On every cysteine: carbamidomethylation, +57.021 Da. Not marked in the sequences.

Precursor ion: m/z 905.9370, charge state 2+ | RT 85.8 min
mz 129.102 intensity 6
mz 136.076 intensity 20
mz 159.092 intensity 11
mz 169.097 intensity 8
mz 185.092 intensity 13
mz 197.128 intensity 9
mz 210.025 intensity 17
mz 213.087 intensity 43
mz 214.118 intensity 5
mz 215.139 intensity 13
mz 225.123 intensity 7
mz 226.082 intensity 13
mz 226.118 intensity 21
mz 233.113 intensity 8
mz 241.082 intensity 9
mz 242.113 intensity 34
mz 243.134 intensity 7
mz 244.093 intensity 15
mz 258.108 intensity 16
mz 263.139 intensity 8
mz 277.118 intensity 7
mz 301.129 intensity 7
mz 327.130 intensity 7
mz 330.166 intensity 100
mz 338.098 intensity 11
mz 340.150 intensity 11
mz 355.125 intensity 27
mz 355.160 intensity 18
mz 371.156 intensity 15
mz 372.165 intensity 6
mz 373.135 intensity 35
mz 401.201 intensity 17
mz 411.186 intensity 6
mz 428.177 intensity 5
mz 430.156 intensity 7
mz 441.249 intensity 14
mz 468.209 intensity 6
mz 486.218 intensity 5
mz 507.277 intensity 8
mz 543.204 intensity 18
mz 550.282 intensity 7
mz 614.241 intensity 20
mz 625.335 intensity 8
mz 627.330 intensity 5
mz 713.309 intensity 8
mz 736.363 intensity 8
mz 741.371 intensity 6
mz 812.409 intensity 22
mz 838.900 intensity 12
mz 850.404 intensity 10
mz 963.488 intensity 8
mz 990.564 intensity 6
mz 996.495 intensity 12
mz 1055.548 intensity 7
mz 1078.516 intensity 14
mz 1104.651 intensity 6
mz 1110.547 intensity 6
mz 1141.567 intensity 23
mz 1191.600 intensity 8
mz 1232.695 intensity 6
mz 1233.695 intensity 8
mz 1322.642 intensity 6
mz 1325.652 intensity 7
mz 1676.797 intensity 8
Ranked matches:
1. ENELPSPPFVWNAPDV 0.99
PTMs: none; Chemical formula: C84H119N19O26; Mass error: +1.1 ppm; Explained intensity: 37%; Backbone bonds with an ion: 8 of 15; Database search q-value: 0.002; Source protein: Sialate O-acetylesterase domain-containing protein (PLOB_00031542, A0ABN8NWM7); Location: 524-539; Species: Porites lobata; Observed mass: 1809.859 Da; Peptide ends: one end was not made by the enzyme
Interpreted peaks: 330.17 is y3 | 373.14 is b3 | 355.13 is b3-18 | 1141.57 is y10 | 401.20 is y4 | 244.09 is b2 | 441.25 is int. PPFV | 226.08 is b2-18 | 159.09 is imm(W) | 625.34 is int. PSPPFV | 233.11 is y2 | 1325.65 is y12 | 468.21 is b4-18 | 1110.55 is b10 | 372.17 is int. WNA | 741.37 is int. PPFVWN | 627.33 is int. PPFVW | 486.22 is b4

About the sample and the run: The sample under study is from Porites lobata. The sample: material: coral fragment; extract: host S9 post-mitochondrial protein fraction, tryptic digest. enzyme=trypsin. Acquisition details: instrument Q Exactive, fragmentation HCD.